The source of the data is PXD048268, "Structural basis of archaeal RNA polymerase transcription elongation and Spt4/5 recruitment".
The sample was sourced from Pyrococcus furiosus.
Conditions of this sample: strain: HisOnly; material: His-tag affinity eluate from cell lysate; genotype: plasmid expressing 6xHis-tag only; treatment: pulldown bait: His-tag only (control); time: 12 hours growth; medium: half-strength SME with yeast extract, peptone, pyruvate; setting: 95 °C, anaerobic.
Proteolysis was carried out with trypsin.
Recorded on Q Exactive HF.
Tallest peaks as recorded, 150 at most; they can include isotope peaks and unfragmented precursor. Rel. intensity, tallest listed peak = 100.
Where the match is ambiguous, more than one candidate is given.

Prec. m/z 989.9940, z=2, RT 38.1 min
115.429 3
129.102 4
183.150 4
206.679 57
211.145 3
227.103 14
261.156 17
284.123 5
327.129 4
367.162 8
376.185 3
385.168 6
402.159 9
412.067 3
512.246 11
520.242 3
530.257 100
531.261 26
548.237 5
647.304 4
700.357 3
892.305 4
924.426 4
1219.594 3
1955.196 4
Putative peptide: IPEGTYVYNIEGIPGDGGK
Estimated confidence: strong, 90%
Formula: C89H135N21O30; Monoisotopic mass: 1977.9684 Da; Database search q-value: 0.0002; Protein's organism: Pyrococcus furiosus; Precursor neutral mass: 1977.973 Da; Stretches of unproven order: I1-P2, E3-V7, Y8-E11, G12-I13, P14-G15, G17-K19
Peak labels: 129.10 y1-H2O, 183.15 a2, 211.15 b2, 227.10 int(PE), 261.16 y3, 284.12 int(PEG), 327.13 int(PGDG), 376.19 y4, 512.25 y6-H2O, 520.24 int(YNIE), 530.26 y6, 531.26 y6+i, 548.24 int(PEGTY), 647.30 int(PEGTYV), 700.36 y8, 1219.59 y12